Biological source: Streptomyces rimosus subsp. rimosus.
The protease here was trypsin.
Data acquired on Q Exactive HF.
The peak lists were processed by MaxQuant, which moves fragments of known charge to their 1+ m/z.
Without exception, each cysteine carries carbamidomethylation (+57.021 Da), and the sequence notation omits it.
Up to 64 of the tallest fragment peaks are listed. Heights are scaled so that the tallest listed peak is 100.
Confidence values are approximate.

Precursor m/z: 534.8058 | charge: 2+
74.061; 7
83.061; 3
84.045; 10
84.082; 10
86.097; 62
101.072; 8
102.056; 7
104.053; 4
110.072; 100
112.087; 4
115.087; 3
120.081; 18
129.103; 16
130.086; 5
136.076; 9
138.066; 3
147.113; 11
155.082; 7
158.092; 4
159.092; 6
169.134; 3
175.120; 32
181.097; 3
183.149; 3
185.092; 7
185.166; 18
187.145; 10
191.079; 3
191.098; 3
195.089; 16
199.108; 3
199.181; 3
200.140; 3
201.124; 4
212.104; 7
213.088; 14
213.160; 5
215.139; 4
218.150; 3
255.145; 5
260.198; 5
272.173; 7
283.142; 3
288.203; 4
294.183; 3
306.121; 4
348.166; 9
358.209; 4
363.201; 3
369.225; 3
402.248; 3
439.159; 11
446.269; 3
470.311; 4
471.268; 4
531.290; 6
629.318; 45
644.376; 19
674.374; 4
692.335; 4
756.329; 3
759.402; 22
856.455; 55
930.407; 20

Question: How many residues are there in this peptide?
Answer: Length: 9 residues.

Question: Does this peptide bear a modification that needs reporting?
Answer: No reportable modification.

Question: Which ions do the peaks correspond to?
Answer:
Imm-E-H2O	84.045
Imm-L/I	86.097
Imm-Q	101.072
Imm-E	102.056
Imm-R-NH3	112.087
y_1-NH3	158.092
y_1	175.120
a_2	185.166
b_2	213.160
y_3	402.248
y_4	531.290
y_5	644.376
y_6	759.402
y_7	856.455

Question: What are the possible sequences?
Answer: LVPDLEQVR
ID confidence: very high
Other possibilities: none

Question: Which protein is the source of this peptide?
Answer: Ferredoxin--NADP reductase (SRIMR7_22015, A0ABY3Z3J4), residues 101 to 109.

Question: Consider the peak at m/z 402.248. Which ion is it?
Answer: m/z 402.248 is due to y_3, that is, the last 3 residues (QVR), charge 1+.

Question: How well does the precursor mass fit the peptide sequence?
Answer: Taking 534.8060 as the calculated m/z, the error equals -0.4 ppm.

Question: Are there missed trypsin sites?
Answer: No, none.